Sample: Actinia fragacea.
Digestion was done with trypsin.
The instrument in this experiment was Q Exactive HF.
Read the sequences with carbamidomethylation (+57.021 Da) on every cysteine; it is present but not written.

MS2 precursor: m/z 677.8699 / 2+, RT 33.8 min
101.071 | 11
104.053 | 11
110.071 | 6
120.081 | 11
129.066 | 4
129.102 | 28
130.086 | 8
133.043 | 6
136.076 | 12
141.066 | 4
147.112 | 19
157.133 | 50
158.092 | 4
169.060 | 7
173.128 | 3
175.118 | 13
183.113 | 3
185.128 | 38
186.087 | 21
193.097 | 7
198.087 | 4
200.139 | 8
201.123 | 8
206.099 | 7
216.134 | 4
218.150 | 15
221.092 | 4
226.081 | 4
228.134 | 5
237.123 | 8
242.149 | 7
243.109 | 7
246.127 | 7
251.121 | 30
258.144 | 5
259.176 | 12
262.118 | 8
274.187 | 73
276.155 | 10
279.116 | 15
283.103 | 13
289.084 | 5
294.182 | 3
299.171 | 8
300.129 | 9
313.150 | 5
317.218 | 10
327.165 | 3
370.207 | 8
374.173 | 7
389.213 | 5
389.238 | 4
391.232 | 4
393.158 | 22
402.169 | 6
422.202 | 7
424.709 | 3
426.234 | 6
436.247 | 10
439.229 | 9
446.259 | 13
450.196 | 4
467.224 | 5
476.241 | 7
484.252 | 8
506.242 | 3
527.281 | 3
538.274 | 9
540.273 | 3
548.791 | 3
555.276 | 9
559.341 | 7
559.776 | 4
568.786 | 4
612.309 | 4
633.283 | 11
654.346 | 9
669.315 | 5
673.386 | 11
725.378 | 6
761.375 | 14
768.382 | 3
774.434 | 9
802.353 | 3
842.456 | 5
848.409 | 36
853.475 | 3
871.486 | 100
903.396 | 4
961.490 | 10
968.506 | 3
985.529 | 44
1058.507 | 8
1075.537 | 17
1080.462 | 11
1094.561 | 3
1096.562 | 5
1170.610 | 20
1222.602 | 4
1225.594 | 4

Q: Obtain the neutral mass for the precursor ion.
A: The neutral mass is 1353.725 Da, from (m/z − 1.00728) × 2.

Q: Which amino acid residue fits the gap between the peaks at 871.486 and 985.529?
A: The interval measures 114.043 and matches asparagine (N), residue mass 114.043.

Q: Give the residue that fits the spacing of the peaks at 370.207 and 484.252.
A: A residue mass of 114.043, that of asparagine (N), matches the observed gap of 114.045.

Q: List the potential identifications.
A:
* ALGQNPTNIEVAK, probability 0.99

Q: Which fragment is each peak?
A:
mz,ion
101.071,immonium Q
129.102,y1-18
130.086,y1-17
147.112,y1
157.133,a2
185.128,b2
200.139,y2-18
201.123,y2-17
218.150,y2
242.149,b3
299.171,int LGQ
300.129,int GQN
313.150,int NPT
317.218,y3
370.207,b4
426.234,int PTNI
436.247,y8^2
446.259,y4
467.224,b5-17
484.252,b5
555.276,int PTNIE
559.341,y5
654.346,int PTNIEV
673.386,y6
774.434,y7
853.475,y8-18
871.486,y8
968.506,y9-17
985.529,y9
1096.562,y10-17
1170.610,y11